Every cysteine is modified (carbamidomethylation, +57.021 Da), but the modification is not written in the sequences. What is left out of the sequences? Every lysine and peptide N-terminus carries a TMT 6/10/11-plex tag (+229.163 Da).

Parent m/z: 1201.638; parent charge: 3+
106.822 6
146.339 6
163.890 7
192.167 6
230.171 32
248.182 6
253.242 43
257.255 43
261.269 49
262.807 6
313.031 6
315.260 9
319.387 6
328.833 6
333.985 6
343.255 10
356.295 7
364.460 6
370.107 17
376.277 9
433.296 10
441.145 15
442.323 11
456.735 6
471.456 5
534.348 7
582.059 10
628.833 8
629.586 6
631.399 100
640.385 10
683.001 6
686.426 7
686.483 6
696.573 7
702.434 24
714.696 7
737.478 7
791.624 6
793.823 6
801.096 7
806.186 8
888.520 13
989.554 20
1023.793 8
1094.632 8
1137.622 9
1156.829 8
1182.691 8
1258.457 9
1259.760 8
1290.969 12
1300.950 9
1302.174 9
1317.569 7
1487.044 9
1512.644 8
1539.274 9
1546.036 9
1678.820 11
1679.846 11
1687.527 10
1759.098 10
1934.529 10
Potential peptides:
#1 LVASGM(ox)KDEASYGDIIVENFTWAPTGK - very likely, 90%
Modified residues: oxidation on M6
Calculated monoisotopic mass: 3601.8947 Da
Intensity explained: 32%
Backbone bonds with an ion: 9 of 26
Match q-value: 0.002
Species: Mytilus galloprovincialis
Precursor neutral mass: 3601.892 Da
Order taken from the database: A3-F20
Fragment matches:
631.40 → y4
230.17 → cleaved tag
702.43 → y5
989.55 → y7
888.52 → y6
442.32 → b2
433.30 → y2
343.26 → b1
376.28 → y1
315.26 → a1
534.35 → y3

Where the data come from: The origin of the sample is Mytilus galloprovincialis. Sample conditions: run type: fraction series; material: gills; mixed conditions: control, solvent control (acetone) and TDCPP 10 µg/L at 7 and 28 days; extract: high pH reversed-phase peptide fraction; fraction: fraction 7. The proteins were cleaved with trypsin. The spectra were recorded on LTQ Orbitrap Elite.